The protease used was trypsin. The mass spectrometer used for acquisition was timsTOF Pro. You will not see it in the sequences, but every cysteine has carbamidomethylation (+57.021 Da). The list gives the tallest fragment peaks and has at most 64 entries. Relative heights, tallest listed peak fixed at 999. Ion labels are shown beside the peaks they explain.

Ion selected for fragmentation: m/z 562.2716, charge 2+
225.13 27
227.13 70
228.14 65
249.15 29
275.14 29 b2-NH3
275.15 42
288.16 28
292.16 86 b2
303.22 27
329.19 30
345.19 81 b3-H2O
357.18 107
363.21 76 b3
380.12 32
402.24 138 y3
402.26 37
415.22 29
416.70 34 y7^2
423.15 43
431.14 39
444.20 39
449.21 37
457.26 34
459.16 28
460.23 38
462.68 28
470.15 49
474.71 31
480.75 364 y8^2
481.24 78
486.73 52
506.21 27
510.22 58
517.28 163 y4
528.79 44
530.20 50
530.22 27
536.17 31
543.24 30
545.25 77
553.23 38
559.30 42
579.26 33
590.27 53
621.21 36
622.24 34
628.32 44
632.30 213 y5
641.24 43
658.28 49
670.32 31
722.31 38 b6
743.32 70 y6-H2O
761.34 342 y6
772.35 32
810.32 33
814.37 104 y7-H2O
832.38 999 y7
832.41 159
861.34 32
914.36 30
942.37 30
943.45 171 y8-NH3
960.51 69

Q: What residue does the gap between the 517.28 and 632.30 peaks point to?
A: Peak-to-peak difference 115.02; matches aspartate (D), residue mass 115.03.

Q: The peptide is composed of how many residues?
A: It has 9 residues.

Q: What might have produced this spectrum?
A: {"YKAEDDVQR": 0.99}

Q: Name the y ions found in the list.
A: y3, y4, y5, y6, y7 and y8.

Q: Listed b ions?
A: b2, b3 and b6.